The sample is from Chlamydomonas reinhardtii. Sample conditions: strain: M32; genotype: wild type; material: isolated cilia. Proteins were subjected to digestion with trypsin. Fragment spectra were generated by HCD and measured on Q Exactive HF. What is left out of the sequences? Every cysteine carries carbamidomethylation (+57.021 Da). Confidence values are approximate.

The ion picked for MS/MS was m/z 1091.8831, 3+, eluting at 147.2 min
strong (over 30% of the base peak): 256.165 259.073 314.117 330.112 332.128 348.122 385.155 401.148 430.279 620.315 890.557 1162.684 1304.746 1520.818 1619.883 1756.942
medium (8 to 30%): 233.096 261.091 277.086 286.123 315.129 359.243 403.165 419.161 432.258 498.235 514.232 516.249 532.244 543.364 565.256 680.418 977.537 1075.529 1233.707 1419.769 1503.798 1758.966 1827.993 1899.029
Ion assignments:
359.24 y3 +ALR
430.28 y4 +A
543.36 y5 +L
680.42 y6 +H
890.56 y8 +PL
1162.68 y11 +GNT
1233.71 y12 +A
1304.75 y13 +A
1419.77 y14 +D
1520.82 y15 +T
1619.88 y16 +V
1756.94 y17 +H
1827.99 y18 +A
1899.03 y19 +A
277.09 b2 +EM[Oxidation]
348.12 b3 +A
419.16 b4 +A
532.24 b5 +L
1503.80 y15-NH3
259.07 b2-H2O
330.11 b3-H2O
401.15 b4-H2O
514.23 b5-H2O
256.17 internal AAL
286.12 internal PGM
314.12 internal MAE-H2O
315.13 internal AEGG
332.13 internal MAE
565.26 internal PGMAAH
Top candidate: EM[Oxidation]AALLMAEGGPGMAAHVTDAAGNTPLHLAALR
Conf.: moderate, 80%
Alternative assignments: EMAALLM[Oxidation]AEGGPGMAAHVTDAAGNTPLHLAALR (very low, 15%)
These differ only in where the modification sits.
Protein match: Flagellar associated protein (CHLRE_14g614850v5, A0A2K3CXH6) | Neutral mass: 3272.627 Da